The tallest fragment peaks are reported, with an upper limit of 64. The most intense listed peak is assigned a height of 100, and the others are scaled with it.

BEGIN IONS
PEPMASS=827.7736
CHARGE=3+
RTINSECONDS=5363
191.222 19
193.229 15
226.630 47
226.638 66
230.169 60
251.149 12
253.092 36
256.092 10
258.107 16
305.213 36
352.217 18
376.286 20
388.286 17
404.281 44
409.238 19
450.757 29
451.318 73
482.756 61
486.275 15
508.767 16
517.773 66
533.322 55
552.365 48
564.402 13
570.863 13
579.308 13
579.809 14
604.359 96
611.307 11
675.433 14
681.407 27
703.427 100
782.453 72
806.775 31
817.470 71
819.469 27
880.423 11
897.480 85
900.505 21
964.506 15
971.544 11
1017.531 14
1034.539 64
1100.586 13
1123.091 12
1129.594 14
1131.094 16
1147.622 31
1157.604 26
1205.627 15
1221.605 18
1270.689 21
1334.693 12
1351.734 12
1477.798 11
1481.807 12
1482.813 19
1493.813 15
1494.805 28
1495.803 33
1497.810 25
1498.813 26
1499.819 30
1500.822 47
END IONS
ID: (+304.21)-VEAVNM(+15.99)AEGIIHDTETK(+304.21)
Confidence: 99%
Mods: a TMTpro tag on the N-terminus, oxidation on M6 and a TMTpro tag on K17; Chemical formula: C94[13C]14H179N23[15N]4O36S; Monoisotopic mass: 2480.3078 Da; Error: -3.5 ppm; Share of listed intensity explained: 58%; Backbone bonds with an ion: 14 of 16; Precursor neutral mass: 2480.299 Da; Residues the ladder does not order: A7-G9
Peaks accounted for: 703.43 b4, 604.36 b3, 897.48 y5, 451.32 y1, 782.45 y4, 817.47 b5, 517.77 y6^2, 1034.54 y6, 533.32 b2, 552.37 y2, 404.28 b1, 253.09 int. HD, 305.21 cleaved tag, 1147.62 y7, 681.41 y3, 1157.60 b9-CH4SO, 900.51 b6-CH4SO, 1270.69 b10-CH4SO, 376.29 a1, 1221.61 b9, 508.77 y6-H2O^2, 258.11 int. AEG, 964.51 b6, 1017.53 b7-H2O, 675.43 a4, 1100.59 b8-CH4SO, 251.15 int. IH, 1334.69 b10, 971.54 b7-CH4SO

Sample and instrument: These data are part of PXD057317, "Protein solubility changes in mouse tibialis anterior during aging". Source species: Mus musculus. Recorded for this sample: material: tibialis anterior muscle; fraction: 54. Enzyme used for proteolysis: trypsin. Instrument used: Orbitrap Exploris 480. Fragmentation used: HCD.